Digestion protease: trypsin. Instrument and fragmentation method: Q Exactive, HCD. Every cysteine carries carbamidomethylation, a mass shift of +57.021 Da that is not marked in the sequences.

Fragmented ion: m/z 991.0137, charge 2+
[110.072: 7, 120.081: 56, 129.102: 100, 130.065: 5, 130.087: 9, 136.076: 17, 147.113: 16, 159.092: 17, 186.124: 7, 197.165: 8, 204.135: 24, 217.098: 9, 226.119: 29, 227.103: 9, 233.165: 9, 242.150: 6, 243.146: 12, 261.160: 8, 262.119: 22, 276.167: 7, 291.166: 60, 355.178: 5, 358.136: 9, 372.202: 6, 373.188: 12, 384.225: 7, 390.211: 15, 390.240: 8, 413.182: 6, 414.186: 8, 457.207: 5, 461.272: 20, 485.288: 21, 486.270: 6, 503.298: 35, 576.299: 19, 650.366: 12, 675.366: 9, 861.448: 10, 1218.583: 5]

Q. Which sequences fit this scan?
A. FNKLFINNEWVDAVSGK (very high)

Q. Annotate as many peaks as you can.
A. 129.102 -> y(1)-H2O, 291.166 -> y(3), 120.081 -> immonium F, 503.298 -> b(4), 204.135 -> y(2), 262.119 -> b(2), 485.288 -> b(4)-H2O, 461.272 -> y(5), 576.299 -> y(6), 159.092 -> immonium W, 147.113 -> y(1), 390.211 -> b(3), 650.366 -> b(5), 243.146 -> NK internal, 373.188 -> b(3)-NH3, 861.448 -> y(8), 130.087 -> y(1)-NH3, 675.366 -> y(7), 233.165 -> LF-CO internal, 358.136 -> NNE internal, 261.160 -> LF internal, 186.124 -> y(2)-H2O, 486.270 -> b(4)-NH3, 372.202 -> b(3)-H2O, 1218.583 -> y(11)

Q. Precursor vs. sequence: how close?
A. Calc. m/z 991.0125, error +1.2 ppm.

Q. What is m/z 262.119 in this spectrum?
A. Peak at m/z 262.119, assigned b(2): the first 2 residues (FN), charge 1+.

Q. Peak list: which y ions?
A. y1, y2, y3, y5, y6, y7, y8 and y11.